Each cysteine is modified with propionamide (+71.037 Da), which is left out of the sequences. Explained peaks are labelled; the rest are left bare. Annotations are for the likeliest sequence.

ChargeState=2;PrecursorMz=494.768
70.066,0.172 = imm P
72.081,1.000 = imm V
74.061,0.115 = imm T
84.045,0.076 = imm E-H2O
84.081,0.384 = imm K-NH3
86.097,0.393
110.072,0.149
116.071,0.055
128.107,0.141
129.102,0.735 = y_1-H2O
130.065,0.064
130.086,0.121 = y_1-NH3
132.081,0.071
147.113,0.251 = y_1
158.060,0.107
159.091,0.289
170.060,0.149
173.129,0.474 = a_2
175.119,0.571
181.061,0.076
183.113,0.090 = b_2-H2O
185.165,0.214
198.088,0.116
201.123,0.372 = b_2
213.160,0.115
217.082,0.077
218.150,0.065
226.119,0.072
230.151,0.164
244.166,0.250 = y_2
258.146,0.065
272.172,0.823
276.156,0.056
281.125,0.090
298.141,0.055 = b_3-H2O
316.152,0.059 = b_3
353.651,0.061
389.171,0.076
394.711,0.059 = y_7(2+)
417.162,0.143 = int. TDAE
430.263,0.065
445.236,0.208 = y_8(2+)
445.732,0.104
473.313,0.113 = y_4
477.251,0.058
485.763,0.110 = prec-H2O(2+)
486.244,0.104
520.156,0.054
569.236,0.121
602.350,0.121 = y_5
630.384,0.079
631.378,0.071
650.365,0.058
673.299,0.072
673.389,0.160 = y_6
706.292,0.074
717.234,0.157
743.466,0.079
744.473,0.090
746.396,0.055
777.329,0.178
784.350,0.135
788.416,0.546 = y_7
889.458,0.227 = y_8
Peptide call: VTDAETKPK
Reliability: high
Theoretical neutral mass: 987.5237 Da
Explained intensity: 51%
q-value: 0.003
Protein: Mitotic checkpoint protein BUB3 (BUB3, O43684)
Residues: 316-324
Species: Homo sapiens
Measured neutral mass: 987.521 Da
Termini: one end was not made by the enzyme
Order not fixed by the main ion series: T6-K7

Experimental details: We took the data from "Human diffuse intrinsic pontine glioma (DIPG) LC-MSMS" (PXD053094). Source organism: Homo sapiens. Recorded for this sample: material: anti-Flag immunoprecipitate from whole-cell lysate; extract: Flag affinity pull-down, SDS-PAGE gel bands. The sample was digested using trypsin. How were the spectra acquired? On Q Exactive HF, using HCD.